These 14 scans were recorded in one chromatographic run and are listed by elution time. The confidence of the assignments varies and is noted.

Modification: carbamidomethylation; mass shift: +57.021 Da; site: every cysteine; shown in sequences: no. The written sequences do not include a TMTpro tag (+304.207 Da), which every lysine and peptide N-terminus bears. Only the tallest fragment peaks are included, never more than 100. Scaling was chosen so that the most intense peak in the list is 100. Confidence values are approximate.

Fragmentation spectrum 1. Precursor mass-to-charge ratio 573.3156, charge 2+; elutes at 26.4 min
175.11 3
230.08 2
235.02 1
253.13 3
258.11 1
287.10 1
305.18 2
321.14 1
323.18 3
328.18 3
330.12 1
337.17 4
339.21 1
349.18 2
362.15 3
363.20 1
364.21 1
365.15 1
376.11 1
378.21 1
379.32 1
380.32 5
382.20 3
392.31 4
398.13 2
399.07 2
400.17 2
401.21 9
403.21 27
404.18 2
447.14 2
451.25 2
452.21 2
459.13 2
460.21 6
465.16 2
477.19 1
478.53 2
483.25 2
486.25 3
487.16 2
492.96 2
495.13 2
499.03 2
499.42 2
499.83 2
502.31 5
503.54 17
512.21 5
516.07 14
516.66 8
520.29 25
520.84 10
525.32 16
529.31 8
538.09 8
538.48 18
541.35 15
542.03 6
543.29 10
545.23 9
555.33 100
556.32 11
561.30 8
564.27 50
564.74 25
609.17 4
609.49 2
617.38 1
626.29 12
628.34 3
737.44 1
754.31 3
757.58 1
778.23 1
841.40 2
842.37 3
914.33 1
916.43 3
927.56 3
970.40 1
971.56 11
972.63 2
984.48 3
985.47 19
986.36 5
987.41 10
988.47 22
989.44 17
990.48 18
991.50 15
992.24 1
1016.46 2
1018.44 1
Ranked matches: {"SQPPQER": "about even, 60%", "something else": "about even, 40%"}
Labelled peaks: 175.11 -> y1; 529.31 -> y4; 626.29 -> y5; 754.31 -> y6; 392.31 -> b1; 520.29 -> b2; 842.37 -> b5; 971.56 -> b6; 512.21 -> y4-NH3; 502.31 -> b2-H2O; 564.27 -> precursor-H2O^2; 972.63 -> b6 isotope

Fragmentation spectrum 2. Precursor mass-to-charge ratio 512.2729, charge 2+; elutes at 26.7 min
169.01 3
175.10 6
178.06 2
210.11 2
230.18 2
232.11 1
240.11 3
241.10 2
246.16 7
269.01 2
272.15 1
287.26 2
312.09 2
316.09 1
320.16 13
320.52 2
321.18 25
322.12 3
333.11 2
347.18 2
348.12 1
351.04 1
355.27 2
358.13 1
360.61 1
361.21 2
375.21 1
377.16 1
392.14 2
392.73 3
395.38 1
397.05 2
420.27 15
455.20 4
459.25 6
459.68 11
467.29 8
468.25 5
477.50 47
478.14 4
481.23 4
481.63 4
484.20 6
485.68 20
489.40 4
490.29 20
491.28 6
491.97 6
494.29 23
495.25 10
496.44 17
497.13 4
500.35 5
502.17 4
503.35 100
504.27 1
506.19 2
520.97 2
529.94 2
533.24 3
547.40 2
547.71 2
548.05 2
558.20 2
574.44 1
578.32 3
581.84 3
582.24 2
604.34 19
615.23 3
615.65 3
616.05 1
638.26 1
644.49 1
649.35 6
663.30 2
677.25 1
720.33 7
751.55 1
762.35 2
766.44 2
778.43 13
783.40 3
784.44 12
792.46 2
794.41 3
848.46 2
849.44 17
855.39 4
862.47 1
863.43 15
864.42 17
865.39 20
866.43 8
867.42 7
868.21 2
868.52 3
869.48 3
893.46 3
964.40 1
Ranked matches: {"GDTAEAR": "about even, 50%", "DASAAER": "less likely, 20%", "something else": "less likely, 30%"}
Another sequence also explains some of the peaks.
Labelled peaks (first sequence): 175.10 -> y1; 246.16 -> y2; 477.50 -> b2; 578.32 -> b3; 649.35 -> b4; 778.43 -> b5; 849.44 -> b6; 459.25 -> b2-H2O; 503.35 -> precursor-H2O^2

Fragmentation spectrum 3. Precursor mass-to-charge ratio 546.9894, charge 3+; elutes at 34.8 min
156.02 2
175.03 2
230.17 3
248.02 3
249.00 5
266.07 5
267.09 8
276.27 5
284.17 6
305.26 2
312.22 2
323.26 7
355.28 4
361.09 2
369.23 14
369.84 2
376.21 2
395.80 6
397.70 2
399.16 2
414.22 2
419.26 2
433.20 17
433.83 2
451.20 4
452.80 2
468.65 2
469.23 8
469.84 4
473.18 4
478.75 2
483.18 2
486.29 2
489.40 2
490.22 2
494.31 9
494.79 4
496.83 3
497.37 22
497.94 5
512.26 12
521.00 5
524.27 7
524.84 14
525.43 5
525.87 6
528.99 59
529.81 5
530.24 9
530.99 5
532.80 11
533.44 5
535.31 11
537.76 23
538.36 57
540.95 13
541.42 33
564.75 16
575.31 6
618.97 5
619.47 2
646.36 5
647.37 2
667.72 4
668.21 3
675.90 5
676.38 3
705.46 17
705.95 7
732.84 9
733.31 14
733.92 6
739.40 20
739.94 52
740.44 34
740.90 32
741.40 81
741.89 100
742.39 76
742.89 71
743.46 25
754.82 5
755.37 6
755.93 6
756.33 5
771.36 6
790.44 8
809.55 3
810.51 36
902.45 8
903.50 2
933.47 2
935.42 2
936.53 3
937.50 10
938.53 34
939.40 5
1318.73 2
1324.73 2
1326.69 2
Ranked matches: {"KGAQVGSGGNR": "highly likely, 90%"}
Labelled peaks: 175.03 -> y1; 490.22 -> y5; 646.36 -> y7; 902.45 -> y10; 369.23 -> b1^2; 433.20 -> b3^2; 497.37 -> b4^2; 618.97 -> b7^2; 675.90 -> b9^2; 733.31 -> b10^2; 530.24 -> y6-NH3; 537.76 -> b5-H2O^2; 541.42 -> precursor-H2O^3; 903.50 -> y10 isotope

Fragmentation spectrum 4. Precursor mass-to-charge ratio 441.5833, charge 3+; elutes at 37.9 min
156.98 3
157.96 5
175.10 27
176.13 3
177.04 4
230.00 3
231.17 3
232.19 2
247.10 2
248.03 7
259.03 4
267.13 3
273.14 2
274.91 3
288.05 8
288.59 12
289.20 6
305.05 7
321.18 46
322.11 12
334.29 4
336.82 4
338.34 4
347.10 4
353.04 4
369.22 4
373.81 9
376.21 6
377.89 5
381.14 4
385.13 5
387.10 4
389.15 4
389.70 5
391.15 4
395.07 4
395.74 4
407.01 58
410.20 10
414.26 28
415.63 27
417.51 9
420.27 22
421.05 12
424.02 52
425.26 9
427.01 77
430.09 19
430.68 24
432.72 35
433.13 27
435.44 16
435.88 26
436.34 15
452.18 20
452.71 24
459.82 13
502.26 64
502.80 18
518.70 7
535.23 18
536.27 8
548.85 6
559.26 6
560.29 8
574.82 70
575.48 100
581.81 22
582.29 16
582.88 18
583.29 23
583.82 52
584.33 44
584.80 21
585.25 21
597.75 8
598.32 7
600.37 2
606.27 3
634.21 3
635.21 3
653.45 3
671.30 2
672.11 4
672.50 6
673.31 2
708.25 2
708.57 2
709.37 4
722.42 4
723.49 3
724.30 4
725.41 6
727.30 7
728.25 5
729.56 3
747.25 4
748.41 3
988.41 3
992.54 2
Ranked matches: {"DRATGETLR": "highly likely, 90%"}
Labelled peaks: 175.10 -> y1; 389.15 -> y3; 452.71 -> y8^2; 420.27 -> b1; 574.82 -> b8^2; 288.05 -> y2 or y5^2; 435.88 -> precursor-H2O^3

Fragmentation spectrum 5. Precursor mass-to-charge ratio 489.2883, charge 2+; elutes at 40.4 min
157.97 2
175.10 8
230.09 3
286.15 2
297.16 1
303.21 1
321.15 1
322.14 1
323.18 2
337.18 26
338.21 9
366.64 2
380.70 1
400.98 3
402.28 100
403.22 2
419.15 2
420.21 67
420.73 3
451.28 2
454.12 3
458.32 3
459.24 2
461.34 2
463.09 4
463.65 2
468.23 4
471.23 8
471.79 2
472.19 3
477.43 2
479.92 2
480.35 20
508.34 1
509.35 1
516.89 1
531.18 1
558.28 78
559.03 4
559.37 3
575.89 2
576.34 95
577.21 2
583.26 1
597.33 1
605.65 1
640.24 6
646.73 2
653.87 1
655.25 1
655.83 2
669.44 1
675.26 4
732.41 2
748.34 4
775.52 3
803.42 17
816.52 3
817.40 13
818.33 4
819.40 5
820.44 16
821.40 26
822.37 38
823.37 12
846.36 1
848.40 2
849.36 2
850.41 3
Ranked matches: {"GVDVGAR": "more likely than not, 70%", "something else": "less likely, 30%"}
Labelled peaks: 175.10 -> y1; 402.28 -> y4; 576.34 -> b3; 675.26 -> b4; 803.42 -> b6; 286.15 -> y3-NH3; 558.28 -> b3-H2O; 775.52 -> a6; 480.35 -> precursor-H2O^2; 403.22 -> y4 isotope; 577.21 -> b3 isotope

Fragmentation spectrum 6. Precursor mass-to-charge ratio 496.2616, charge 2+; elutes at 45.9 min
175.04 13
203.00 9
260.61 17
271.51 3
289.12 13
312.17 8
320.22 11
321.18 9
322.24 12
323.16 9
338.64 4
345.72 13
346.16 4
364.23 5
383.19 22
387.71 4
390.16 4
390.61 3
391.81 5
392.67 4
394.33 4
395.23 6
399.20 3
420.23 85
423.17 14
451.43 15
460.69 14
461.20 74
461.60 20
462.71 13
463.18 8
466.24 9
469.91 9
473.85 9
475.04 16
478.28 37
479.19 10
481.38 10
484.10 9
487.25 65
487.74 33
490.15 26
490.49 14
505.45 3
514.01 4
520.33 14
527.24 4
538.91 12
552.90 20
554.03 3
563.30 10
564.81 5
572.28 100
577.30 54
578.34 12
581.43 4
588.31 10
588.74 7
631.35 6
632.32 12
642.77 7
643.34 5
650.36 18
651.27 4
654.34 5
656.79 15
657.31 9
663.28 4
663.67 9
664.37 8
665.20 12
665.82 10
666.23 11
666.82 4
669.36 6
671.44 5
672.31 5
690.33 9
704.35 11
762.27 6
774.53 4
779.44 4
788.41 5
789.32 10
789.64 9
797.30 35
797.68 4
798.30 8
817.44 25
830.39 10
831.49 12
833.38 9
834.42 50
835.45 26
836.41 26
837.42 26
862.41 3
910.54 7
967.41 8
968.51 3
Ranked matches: unassigned

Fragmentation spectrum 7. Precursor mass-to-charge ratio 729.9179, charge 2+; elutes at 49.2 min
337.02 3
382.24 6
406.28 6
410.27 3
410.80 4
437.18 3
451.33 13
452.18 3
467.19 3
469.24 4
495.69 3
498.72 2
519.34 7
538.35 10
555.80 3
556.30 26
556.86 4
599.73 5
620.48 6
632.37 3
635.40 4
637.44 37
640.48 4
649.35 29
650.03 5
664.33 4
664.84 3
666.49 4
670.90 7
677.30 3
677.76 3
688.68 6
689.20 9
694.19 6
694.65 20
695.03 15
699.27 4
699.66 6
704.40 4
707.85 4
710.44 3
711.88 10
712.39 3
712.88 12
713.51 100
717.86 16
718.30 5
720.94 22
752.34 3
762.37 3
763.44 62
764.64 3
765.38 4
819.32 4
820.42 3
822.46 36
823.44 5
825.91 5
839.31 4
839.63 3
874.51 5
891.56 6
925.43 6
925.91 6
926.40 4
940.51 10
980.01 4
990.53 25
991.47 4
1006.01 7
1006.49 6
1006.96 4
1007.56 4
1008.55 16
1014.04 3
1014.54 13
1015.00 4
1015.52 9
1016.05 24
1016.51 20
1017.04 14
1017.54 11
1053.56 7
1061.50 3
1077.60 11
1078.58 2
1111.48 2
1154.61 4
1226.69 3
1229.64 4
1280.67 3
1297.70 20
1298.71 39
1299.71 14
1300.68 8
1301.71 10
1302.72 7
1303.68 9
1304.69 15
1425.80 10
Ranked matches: no reliable match

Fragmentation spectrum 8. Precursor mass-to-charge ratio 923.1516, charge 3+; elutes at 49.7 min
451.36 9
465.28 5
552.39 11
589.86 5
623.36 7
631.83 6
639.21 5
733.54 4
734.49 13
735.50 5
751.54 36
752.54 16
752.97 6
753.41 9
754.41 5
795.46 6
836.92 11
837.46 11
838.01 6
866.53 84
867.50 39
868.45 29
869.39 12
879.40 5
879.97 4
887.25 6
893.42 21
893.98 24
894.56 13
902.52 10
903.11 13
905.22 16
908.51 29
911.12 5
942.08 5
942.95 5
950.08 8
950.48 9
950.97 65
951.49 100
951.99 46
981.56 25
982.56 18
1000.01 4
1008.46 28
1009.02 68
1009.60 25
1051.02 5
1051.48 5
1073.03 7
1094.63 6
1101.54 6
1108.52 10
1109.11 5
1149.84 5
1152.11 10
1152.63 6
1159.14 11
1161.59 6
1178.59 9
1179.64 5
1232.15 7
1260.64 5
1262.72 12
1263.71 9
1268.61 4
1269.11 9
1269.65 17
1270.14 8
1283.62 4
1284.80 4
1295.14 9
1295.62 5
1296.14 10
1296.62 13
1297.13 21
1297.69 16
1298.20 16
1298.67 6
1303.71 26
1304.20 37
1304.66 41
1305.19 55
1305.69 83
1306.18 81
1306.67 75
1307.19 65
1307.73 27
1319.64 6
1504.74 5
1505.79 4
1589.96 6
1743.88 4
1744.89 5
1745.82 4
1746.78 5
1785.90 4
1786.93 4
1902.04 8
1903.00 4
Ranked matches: unidentified

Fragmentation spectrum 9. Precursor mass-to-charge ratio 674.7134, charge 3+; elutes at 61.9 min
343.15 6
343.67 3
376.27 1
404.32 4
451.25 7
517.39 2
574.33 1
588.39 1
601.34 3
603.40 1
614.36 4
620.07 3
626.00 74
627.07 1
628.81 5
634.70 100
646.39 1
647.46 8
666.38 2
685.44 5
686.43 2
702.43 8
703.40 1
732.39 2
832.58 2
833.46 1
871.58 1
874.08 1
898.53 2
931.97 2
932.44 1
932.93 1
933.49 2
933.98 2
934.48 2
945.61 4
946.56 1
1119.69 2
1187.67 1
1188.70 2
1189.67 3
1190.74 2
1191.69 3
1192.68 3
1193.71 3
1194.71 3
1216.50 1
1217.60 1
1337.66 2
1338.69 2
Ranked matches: unknown

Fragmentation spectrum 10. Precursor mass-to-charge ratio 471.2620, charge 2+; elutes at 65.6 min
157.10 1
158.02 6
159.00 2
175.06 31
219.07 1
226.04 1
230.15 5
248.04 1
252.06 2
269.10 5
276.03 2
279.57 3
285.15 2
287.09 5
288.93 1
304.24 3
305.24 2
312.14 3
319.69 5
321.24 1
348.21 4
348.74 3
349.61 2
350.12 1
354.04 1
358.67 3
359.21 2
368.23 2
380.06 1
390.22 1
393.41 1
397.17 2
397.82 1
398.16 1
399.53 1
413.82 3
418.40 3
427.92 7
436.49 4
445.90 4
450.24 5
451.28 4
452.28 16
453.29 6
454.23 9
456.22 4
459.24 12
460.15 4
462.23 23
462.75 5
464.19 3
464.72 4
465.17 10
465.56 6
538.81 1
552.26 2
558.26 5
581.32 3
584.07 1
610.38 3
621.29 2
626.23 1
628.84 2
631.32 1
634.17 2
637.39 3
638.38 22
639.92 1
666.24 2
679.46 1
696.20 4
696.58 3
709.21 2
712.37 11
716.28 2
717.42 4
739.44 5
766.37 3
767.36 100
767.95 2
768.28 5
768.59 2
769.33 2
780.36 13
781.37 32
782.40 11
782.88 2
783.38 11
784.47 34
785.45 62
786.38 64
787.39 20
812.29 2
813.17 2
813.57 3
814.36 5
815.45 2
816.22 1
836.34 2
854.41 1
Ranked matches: not identified

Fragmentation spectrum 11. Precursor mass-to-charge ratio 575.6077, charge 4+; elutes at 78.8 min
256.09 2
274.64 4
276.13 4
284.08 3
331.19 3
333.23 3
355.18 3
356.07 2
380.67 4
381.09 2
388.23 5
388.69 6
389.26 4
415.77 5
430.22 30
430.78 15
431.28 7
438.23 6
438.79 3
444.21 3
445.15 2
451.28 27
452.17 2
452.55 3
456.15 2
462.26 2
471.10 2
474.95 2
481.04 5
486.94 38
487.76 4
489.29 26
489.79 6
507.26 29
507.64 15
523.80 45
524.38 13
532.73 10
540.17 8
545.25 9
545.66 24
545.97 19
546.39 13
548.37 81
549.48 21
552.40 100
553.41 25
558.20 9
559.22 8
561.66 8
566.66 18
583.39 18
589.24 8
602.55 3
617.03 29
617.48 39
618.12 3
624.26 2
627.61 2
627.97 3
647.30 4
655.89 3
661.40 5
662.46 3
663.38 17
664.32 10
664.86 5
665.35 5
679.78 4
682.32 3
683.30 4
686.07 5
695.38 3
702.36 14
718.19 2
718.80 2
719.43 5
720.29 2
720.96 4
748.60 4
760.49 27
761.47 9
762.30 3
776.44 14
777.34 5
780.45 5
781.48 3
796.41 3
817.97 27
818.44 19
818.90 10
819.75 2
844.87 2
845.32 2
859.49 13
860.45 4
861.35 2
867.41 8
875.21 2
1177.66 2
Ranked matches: {"LDGGIVLDKDITK": "almost certain, 98%"}
Labelled peaks: 451.28 -> y1; 552.40 -> y2; 780.45 -> y4; 720.96 -> y7^2; 647.30 -> b4; 859.49 -> b6; 430.22 -> b6^2; 486.94 -> b7^2; 817.97 -> b10^2; 760.49 -> b5 or b9^2; 452.17 -> y1 isotope; 553.41 -> y2 isotope; 781.48 -> y4 isotope; 860.45 -> b6 isotope

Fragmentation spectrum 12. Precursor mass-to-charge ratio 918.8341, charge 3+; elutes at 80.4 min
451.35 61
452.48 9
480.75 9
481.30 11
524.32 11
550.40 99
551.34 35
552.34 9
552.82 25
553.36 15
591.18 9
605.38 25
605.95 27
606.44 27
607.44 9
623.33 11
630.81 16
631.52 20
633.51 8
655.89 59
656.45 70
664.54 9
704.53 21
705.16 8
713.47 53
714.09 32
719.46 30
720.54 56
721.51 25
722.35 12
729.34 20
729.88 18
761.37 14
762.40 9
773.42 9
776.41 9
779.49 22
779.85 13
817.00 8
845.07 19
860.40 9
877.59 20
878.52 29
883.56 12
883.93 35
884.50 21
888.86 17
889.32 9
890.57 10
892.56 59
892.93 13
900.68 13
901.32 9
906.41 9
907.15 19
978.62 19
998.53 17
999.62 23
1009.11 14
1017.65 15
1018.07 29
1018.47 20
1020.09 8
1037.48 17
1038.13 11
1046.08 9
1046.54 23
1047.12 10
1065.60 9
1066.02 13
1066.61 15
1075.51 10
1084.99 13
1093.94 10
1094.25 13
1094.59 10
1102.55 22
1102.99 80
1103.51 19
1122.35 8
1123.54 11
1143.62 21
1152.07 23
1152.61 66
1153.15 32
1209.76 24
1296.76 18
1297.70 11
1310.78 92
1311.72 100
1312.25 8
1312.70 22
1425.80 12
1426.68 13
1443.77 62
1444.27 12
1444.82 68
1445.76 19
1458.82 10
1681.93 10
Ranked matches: none found

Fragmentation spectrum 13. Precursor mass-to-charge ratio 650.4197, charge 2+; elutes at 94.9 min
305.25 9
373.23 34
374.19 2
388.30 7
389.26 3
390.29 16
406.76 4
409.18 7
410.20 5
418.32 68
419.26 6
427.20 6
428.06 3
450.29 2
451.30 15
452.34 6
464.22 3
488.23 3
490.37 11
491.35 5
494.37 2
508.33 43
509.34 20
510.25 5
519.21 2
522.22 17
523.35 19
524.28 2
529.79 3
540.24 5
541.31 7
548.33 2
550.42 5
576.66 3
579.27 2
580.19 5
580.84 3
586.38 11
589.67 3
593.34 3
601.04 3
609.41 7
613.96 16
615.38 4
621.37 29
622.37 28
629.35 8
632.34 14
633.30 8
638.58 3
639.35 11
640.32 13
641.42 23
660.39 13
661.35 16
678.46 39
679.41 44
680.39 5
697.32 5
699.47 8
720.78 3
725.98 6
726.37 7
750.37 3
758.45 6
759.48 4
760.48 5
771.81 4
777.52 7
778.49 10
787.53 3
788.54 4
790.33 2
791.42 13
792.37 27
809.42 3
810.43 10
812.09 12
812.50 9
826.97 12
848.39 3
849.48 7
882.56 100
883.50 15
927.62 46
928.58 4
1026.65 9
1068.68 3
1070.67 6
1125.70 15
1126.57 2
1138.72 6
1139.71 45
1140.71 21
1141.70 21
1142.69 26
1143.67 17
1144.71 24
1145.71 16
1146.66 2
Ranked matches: {"LPALLDVVR": "highly likely, 85%", "something else": "less likely, 15%"}
Labelled peaks: 373.23 -> y3; 488.23 -> y4; 882.56 -> y8; 418.32 -> b1; 586.38 -> b3; 699.47 -> b4; 812.50 -> b5; 927.62 -> b6; 1026.65 -> b7; 1125.70 -> b8; 390.29 -> a1; 641.42 -> precursor-H2O^2; 374.19 -> y3 isotope; 419.26 -> b1 isotope; 883.50 -> y8 isotope; 928.58 -> b6 isotope; 1126.57 -> b8 isotope

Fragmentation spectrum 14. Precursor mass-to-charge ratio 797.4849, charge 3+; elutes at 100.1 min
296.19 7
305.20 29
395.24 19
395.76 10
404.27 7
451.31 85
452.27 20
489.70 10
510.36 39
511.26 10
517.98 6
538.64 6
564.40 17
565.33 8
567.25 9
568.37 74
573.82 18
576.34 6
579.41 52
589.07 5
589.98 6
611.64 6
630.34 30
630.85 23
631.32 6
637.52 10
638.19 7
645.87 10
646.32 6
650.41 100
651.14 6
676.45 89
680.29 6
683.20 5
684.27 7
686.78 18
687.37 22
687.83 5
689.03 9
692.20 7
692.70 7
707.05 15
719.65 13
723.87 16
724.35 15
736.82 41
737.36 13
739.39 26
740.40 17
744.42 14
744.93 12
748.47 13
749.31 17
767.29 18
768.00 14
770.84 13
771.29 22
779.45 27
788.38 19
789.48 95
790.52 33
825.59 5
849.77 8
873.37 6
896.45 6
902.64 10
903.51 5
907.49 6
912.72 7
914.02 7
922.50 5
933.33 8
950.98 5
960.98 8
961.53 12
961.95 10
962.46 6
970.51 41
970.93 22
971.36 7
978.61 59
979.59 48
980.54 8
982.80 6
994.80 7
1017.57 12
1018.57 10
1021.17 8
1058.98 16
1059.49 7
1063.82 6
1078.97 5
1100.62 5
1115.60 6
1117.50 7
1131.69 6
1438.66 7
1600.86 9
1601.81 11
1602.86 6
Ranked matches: no confident match

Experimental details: Material from Streptomyces formicae was analysed. Experimental condition: material: whole-cell biomass; medium: SFM agar; time: 5 days growth. Digestion: trypsin. Instrument = Orbitrap Eclipse; fragmentation = CID. Fragment masses are of low resolution, good to about 0.5 m/z.